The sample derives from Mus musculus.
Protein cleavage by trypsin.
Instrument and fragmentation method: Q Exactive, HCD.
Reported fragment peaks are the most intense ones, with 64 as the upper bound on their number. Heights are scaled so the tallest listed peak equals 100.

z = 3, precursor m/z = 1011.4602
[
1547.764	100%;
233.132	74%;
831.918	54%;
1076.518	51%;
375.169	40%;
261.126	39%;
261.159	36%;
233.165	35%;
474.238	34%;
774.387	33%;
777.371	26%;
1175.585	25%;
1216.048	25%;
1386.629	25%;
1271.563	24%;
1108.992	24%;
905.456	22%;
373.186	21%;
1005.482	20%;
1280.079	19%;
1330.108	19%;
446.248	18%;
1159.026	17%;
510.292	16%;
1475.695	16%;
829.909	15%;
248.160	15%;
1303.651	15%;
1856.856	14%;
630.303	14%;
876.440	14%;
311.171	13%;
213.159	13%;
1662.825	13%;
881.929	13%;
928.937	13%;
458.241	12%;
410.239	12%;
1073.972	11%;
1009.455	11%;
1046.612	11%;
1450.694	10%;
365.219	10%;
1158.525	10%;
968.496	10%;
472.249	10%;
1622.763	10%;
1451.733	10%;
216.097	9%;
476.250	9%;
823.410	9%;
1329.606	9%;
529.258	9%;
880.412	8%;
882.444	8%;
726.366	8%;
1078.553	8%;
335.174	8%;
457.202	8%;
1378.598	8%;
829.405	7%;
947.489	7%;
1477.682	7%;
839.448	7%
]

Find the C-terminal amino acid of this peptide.
K, lysine.

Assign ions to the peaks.
a2 233.132, b3 375.169, b2 261.126, b4 474.238, y21 2+ 1216.048, y24 2+ 1386.629, y22-NH3 2+ 1271.563, y19 2+ 1108.992, y22 2+ 1280.079, y23 2+ isotope 1330.108, y20 2+ isotope 1159.026, y4 510.292, y13 1475.695, y2 248.160, y16 1856.856, b3-CH4SO 311.171, y16 2+ 928.937, b4-CH4SO 410.239, y20 2+ 1158.525, y8 968.496, y14 1622.763, y23 2+ 1329.606, y15 2+ 880.412, y6 726.366, int NVQD 457.202, y7 839.448

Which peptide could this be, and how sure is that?
M(ox)INVQDVAEC(cam)PHFSSFADELTDYVTK
Reliability: 0.99
Looks chimeric with: FLSQPFQVAEVFTGHMGK (2+, m/z 1012.01): b2 261.159, y3 335.174, b4 476.250, y5 529.258, y6 630.303, y7 777.371, y8 876.440, y9 1005.482, y10 1076.518, y11 1175.585, y12 1303.651, y14 1547.764